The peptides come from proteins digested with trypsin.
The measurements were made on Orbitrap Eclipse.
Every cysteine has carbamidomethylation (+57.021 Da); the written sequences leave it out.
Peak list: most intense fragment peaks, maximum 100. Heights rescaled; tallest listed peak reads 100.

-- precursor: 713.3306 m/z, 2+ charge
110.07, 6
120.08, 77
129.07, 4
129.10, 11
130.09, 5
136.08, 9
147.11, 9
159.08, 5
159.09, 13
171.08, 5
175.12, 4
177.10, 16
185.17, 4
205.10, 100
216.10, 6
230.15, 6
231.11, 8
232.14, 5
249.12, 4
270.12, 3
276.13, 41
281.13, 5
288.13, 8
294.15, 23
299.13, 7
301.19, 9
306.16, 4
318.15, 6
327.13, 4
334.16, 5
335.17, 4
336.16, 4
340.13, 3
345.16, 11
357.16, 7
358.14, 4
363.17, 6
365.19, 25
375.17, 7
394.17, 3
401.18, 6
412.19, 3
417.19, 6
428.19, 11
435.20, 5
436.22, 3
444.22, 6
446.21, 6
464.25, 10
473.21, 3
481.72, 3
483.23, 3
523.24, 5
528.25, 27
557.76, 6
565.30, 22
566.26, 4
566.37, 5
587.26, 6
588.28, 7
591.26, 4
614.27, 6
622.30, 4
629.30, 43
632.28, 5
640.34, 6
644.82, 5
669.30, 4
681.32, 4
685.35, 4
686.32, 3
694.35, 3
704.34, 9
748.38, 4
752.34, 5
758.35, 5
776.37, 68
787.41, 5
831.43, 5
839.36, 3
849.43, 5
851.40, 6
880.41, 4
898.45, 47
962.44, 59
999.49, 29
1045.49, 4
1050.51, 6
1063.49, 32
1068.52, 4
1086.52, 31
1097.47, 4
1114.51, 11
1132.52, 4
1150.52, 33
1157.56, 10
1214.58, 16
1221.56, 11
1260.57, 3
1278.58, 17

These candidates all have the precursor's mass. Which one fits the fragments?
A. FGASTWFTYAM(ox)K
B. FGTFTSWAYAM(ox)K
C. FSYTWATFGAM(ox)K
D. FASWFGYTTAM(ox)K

FGASTWFTYAM(ox)K, option A.

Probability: 0.99
Peak annotations:
F immonium	120.08
internal GA	129.07
y1-H2O	129.10
y1-NH3	130.09
Y immonium	136.08
y1	147.11
internal AS	159.08
W immonium	159.09
a2	177.10
b2	205.10
internal GAS	216.10
y2-CH4SO	230.15
internal FT-H2O	231.11
internal FT	249.12
internal TW-H2O	270.12
b3	276.13
internal TW	288.13
y2	294.15
y3-CH4SO	301.19
internal WF-CO	306.16
internal TYA-H2O	318.15
internal WF	334.16
a4	335.17
internal TYA	336.16
b4-H2O	345.16
internal STW-H2O	357.16
b4	363.17
y3	365.19
internal STW	375.17
internal FTY-H2O	394.17
internal FTY	412.19
internal TWF-H2O	417.19
internal TWF	435.20
b5-H2O	446.21
y4-CH4SO	464.25
y7-NH3^2	473.21
y7^2	481.72
internal FTYA	483.23
y8-H2O^2	523.24
y4	528.25
y5-CH4SO	565.30
y5	629.30
b6-H2O	632.28
y6-H2O	758.35
y6	776.37
y7-CH4SO	898.45
y7	962.44
y8-CH4SO	999.49
y8-H2O	1045.49
y8	1063.49
y9-CH4SO	1086.52
b10-H2O	1114.51
b10	1132.52
y9	1150.52
y10-CH4SO	1157.56
y11-CH4SO	1214.58
y10	1221.56
y11-H2O	1260.57
y11	1278.58